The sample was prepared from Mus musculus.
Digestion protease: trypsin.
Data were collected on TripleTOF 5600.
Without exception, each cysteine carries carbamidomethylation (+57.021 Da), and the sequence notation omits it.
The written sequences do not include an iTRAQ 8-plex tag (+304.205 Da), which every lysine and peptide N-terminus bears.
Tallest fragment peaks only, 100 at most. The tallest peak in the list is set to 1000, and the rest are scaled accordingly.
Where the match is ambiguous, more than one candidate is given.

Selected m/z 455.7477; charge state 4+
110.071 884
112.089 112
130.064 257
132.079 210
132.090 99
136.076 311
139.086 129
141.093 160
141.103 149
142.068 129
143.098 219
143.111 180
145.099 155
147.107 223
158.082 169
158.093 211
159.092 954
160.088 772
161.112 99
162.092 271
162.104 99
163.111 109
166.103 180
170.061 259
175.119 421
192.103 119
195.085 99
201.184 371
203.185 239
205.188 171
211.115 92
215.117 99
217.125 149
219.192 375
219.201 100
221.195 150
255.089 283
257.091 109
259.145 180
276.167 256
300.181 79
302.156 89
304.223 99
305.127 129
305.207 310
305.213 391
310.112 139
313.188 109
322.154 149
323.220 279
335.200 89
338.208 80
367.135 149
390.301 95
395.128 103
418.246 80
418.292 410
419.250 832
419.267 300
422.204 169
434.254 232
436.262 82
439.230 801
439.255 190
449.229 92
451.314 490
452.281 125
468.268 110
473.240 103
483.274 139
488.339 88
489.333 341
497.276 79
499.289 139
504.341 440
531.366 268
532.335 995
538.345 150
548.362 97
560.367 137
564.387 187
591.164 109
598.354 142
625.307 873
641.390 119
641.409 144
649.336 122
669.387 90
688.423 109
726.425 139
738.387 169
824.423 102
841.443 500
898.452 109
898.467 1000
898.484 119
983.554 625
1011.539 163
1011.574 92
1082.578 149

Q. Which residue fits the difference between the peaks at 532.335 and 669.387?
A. The spacing comes out at 137.052. That corresponds to histidine (H), residue mass 137.059.

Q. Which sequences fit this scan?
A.
1. NLHGDGIALWYTR: 0.99

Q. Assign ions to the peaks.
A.
- Imm-H, 110.07
- Imm-Y, 136.08
- y1-NH3, 158.09
- Imm-W, 159.09
- y1, 175.12
- internal-HG, 195.09
- y3-H2O++, 211.12
- y2-NH3, 259.15
- y2, 276.17
- intact tag, 305.21
- internal-HGD, 310.11
- b3++, 335.20
- internal-HGDG, 367.14
- b1, 419.25
- y3-NH3, 422.20
- y3, 439.23
- b7-H2O++, 497.28
- a2, 504.34
- b2, 532.34
- y4, 625.31
- a3, 641.41
- b3, 669.39
- b4, 726.43
- y5, 738.39
- b5-NH3, 824.42
- b5, 841.44
- b6, 898.47
- a7, 983.55
- b7, 1011.54
- b8, 1082.58

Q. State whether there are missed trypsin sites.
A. Missed cleavages: none.

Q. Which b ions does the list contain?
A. b1, b2, b3, b4, b5, b6, b7 and b8.